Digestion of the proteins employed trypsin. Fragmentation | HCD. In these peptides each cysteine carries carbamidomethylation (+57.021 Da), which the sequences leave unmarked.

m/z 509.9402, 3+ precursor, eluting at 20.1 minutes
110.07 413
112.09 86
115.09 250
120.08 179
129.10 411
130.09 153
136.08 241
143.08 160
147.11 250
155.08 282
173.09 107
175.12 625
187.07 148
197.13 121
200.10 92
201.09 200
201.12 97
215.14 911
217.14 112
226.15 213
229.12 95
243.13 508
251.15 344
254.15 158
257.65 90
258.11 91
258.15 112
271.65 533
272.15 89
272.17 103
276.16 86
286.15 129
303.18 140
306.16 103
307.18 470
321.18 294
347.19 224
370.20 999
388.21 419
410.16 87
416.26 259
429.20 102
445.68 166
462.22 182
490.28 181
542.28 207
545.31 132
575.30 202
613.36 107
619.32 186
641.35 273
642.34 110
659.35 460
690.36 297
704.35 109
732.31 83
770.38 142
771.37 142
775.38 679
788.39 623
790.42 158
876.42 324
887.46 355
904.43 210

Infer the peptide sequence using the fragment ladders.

In neutral form, the 3+ precursor at m/z 509.9402 has a mass of 1526.799 Da.

In the y series, reading runs from the C-terminus and begins at water plus a proton (19.018):
y1 175.12: +156.10 = R
y2 303.18: +128.06 = Q
y3 416.26: +113.08 = L/I
y4 545.31: +129.05 = E
y5 659.35: +114.04 = N
y6 788.39: +129.04 = E
y7 887.46: +99.07 = V
Delta mass, final y ion to intact peptide (MH+): 640.35 = an unresolved gap

b-ion ladder, read starting at the N-terminus, from a single proton (1.007):
b2 251.15: +250.14 = a gap that could be H + L/I
b3 388.21: +137.06 = H
b5 542.28: +154.07 = a gap that could be G + P
b6 641.35: +99.07 = V

Together the steps give {250.14}H{154.07}VVENELQR, with each open stretch written as its mass. Mass does not tell L from I, so L stands for either.

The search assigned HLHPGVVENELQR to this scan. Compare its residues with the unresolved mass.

- HL: calculated 250.143, observed 250.14
- PG: calculated 154.074, observed 154.07
Its calculated mass is 1526.795 Da, and the precursor gives 1526.799.

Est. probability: 0.99
Marked peaks: imm(H) at 110.07, imm(R-NH3) at 112.09, int. PG at 155.08, y1 at 175.12, int. VE-CO at 201.12, int. VE at 229.12, b4²⁺ at 243.13, b2 at 251.15, int. PGV at 254.15, b5²⁺ at 271.65, y2-NH3 at 286.15, y2 at 303.18, b6²⁺ at 321.18, b3-H2O at 370.20, b3 at 388.21, y3 at 416.26, b5 at 542.28, y4 at 545.31, a6 at 613.36, b6 at 641.35, y5 at 659.35, y6-H2O at 770.38, y6-NH3 at 771.37, y6 at 788.39, y7 at 887.46
Likely co-fragmented peptide: LEAELDAEK (2+), giving y1 at 147.11, y2 at 276.16, y3 at 347.19, y4 at 462.22, y5 at 575.30, y6 at 704.35, y7 at 775.38